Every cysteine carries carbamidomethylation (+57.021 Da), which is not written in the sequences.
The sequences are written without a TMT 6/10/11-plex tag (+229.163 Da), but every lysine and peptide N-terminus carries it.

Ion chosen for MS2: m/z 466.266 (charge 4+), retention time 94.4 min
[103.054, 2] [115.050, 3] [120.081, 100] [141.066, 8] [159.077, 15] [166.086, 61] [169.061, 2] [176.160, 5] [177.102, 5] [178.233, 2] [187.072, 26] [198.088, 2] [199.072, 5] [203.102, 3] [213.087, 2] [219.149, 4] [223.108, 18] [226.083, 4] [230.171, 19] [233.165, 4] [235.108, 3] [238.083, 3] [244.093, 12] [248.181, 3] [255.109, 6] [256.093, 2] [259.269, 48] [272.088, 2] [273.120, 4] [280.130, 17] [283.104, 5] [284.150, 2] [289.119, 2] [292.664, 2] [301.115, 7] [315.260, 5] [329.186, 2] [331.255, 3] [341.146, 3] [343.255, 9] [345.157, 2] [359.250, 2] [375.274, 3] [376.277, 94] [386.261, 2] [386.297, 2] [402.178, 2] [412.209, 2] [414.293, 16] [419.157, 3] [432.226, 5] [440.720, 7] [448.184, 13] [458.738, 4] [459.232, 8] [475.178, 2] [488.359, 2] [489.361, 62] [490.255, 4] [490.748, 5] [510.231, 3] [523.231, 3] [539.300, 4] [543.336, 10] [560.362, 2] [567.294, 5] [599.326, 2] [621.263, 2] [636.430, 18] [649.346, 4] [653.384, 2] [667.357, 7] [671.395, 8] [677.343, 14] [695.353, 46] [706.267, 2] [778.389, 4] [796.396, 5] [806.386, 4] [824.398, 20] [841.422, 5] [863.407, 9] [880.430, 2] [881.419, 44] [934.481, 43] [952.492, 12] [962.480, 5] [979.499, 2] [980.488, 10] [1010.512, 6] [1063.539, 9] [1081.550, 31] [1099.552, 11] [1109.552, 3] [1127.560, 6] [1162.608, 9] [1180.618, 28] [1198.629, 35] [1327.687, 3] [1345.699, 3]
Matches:
1. IAEQEGVFVFLK plus an aluminium ion in place of three protons (+23.958 Da), site not determined, probability 90%
Source protein: Monothiol bacilliredoxin BrxC (brxC, P39914)
Annotated peaks:
ion	m/z
y(1)	376.277
y(2)	489.361
y(3)	636.430
b(1)	343.255
b(2)	414.293
b(3)	567.294
b(4)	695.353
b(5)	824.398
b(6)	881.419
b(7)	980.488
b(8)	1127.560
y(1)-NH3	359.250
b(4)-H2O	677.343
b(5)-H2O	806.386
b(6)-H2O	863.407
b(7)-H2O	962.480
b(8)-H2O	1109.552
a(1)	315.260
a(2)	386.297
a(3)	539.300
a(4)	667.357
a(5)	796.396
a(7)	952.492
int EG-CO	159.077
int EG-H2O	169.061
int EG	187.072
imm. F	120.081
cleaved tag	230.171

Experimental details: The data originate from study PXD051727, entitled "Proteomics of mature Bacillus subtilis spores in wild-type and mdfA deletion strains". Sample origin: Bacillus subtilis PY79. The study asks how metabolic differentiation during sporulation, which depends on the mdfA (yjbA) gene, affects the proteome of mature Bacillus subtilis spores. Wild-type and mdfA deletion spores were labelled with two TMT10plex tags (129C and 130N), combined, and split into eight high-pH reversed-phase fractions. Experimental condition: strain: PY79; material: mature spores; extract: high pH reversed-phase peptide fraction; fraction: 5. Peptides were generated by digestion with trypsin. Mass spectrometer used: Orbitrap Fusion.